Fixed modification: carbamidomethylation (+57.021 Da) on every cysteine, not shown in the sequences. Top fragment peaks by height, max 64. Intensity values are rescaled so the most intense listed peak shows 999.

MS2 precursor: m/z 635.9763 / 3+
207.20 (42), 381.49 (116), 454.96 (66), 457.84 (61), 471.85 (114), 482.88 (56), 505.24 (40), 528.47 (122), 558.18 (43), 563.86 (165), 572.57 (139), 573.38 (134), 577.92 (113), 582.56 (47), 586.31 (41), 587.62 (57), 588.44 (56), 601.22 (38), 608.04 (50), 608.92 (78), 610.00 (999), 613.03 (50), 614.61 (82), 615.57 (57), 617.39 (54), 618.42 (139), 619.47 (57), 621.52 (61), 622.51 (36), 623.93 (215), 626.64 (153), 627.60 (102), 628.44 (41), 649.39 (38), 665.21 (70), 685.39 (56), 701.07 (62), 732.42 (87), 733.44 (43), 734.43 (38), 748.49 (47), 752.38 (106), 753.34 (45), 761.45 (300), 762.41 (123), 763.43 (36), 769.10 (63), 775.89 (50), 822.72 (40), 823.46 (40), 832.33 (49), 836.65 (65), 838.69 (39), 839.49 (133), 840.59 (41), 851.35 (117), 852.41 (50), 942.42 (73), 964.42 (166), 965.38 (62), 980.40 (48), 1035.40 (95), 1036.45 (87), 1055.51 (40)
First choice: FSPNTANPIIVSCGWDK
Est. probability: 90%
Chemical formula: C85H128N22O26S
Monoisotopic mass: 1904.9091 Da
Neutral mass: 1904.907 Da
Explained peaks: y4+ at 505.24; y5+ at 665.21; y6+ at 752.38; y7+ at 851.35; y8+ at 964.42; y8++ at 482.88; b7+ at 732.42; b9+ at 942.42; b9++ at 471.85; b10+ at 1055.51; b10++ at 528.47; b11++ at 577.92; b6-NH3+ at 601.22; b7+ isotope at 733.44; y6+ isotope at 753.34; y7+ isotope at 852.41; y8+ isotope at 965.38

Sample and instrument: Sample: Magallana gigas. Recorded for this sample: material: gill mitochondria; extract: phosphoprotein-enriched mitochondrial proteins. For digestion, trypsin was used. MS2 resolution: low (0.5 m/z tolerance).